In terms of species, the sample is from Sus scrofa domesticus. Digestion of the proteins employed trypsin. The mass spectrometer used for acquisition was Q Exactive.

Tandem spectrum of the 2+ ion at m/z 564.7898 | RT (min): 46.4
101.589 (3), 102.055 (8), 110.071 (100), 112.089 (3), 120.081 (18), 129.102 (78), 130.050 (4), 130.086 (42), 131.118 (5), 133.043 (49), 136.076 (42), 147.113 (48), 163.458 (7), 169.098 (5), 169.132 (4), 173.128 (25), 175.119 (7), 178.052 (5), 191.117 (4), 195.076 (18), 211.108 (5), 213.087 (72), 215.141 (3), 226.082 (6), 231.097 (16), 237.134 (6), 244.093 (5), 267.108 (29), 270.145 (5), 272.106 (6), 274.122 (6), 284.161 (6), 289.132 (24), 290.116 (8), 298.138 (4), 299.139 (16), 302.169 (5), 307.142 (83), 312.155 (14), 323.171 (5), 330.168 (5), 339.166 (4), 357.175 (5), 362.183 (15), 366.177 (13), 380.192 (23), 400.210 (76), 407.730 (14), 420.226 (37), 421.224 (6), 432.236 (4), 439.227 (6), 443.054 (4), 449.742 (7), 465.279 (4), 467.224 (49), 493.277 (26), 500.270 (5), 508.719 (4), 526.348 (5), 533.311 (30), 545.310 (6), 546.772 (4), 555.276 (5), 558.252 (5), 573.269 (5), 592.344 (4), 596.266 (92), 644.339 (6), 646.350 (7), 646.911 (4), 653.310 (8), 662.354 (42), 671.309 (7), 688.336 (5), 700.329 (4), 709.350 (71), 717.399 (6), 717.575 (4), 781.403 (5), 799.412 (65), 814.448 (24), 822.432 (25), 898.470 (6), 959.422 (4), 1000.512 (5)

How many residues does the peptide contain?
9 residues long.

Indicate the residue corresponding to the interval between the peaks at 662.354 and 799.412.
The step is 137.058; histidine (H) has residue mass 137.059 and matches it.

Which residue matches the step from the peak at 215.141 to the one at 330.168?
Between the peaks lies a gap of 115.027, matching aspartate (D), for which the residue mass is 115.027.

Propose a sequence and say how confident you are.
TLDHWTEVK, probability 95%

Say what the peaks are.
110.071 imm(H), 129.102 y1-H2O, 400.210 y6++, 799.412 y6, 467.224 b4, 147.113 y1, 662.354 y5, 130.086 y1-NH3, 312.155 b3-H2O, 366.177 internal LDH, 102.055 imm(E), 653.310 b5, 644.339 y5-H2O, 323.171 y5-NH3++, 781.403 y6-H2O, 302.169 a3, 330.168 b3, 215.141 b2

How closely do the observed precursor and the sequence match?
Theoretical m/z = 564.7878, thus error = +3.5 ppm.